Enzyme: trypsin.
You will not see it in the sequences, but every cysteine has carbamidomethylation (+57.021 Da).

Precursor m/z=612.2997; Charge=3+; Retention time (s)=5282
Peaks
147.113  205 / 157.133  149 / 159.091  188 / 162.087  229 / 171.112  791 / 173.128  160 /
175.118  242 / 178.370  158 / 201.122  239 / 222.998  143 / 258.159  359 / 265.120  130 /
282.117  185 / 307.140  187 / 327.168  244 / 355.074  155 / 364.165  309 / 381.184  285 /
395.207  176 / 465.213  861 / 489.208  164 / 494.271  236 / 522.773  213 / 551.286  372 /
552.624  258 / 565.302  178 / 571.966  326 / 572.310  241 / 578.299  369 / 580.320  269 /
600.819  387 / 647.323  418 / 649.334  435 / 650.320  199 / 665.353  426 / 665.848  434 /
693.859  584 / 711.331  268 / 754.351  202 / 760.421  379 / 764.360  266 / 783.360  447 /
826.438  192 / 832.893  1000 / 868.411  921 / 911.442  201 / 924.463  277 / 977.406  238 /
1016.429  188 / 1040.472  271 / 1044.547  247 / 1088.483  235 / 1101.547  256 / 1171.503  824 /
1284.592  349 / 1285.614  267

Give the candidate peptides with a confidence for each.
* VAVGSHIMEFDALTGCK | 99%

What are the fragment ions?
147.113 → y1
171.112 → b2
282.117 → internal GSH
307.140 → y2
364.165 → y3
465.213 → y4
551.286 → b6
578.299 → y5
649.334 → y6
711.331 → y12^2
764.360 → y7
783.360 → y14^2
832.893 → y15^2
868.411 → y16^2
911.442 → y8
924.463 → b9
1040.472 → y9
1171.503 → y10
1284.592 → y11

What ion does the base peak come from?
The identity of the m/z 832.893 peak is y15^2: the last 15 residues (VGSHIMEFDALTGCK), charge 2+.

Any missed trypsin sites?
No.